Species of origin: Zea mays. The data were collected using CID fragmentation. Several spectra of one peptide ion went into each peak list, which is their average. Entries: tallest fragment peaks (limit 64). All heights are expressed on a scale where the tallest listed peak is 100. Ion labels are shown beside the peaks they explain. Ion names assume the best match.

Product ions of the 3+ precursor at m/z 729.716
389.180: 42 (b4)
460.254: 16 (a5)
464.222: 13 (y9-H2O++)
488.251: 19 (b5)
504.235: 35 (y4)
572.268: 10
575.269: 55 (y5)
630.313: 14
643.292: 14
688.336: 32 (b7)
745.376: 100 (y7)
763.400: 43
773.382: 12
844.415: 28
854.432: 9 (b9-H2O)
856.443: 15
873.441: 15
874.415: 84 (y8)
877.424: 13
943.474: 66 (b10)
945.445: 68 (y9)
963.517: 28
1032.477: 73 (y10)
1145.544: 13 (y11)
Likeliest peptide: VSMAVEALAAVLSAEGIAEEAR - 0.99
Modified residues: none
Formula: C93H159N25O33S
Explained intensity: 76%
Bonds covered: 11 of 21